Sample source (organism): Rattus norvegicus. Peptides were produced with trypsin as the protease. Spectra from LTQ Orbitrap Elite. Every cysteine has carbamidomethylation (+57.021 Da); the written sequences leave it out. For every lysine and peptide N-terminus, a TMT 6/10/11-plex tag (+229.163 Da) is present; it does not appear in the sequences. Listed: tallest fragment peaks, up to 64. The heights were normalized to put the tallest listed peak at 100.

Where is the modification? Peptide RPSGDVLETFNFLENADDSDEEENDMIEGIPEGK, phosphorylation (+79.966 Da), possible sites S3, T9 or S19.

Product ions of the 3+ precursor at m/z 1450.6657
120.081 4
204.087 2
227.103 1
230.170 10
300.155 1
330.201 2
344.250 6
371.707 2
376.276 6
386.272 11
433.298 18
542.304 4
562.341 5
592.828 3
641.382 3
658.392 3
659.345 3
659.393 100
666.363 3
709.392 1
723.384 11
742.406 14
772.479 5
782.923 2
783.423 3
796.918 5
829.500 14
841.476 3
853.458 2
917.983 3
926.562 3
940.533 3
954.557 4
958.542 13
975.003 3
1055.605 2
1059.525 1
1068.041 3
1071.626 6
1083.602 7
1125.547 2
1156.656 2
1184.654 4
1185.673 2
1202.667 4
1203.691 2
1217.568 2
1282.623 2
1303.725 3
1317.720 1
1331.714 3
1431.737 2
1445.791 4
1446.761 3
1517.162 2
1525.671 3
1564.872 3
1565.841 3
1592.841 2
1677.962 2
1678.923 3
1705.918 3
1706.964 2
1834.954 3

The ions b11++ at 723.384, b12++ at 796.918 and b17++ at 1068.041 fit S19 and not T9. S19 accounts for b11++ at 723.384, b5 at 742.406 and b8 at 1083.602, which S3 cannot do. The location is S19: RPSGDVLETFNFLENADDS[Phospho]DEEENDMIEGIPEGK.

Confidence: 99%
Peak identities:
120.081 imm(F)
227.103 internal PE
230.170 cleaved tag
300.155 internal IEG
330.201 y4++
371.707 b5++
376.276 y1
386.272 b1
433.298 y2
542.304 b8++
562.341 y3
592.828 b9++
641.382 y4-H2O
659.345 y10++
659.393 y4
666.363 b10++
723.384 b11++
742.406 b5
772.479 y5
796.918 b12++
829.500 y6
841.476 b6
853.458 b13++
917.983 b14++
926.562 a7
940.533 y7-H2O
954.557 b7
958.542 y7
975.003 b15++
1055.605 a8
1059.525 b17-NH3++
1068.041 b17++
1071.626 y8
1083.602 b8
1125.547 b18++
1156.656 a9
1184.654 b9
1202.667 y9
1217.568 b20-H3PO4++
1303.725 a10
1331.714 b10
1431.737 y11
1525.671 b25-H3PO4++
1592.841 b12
1705.918 b13
1834.954 b14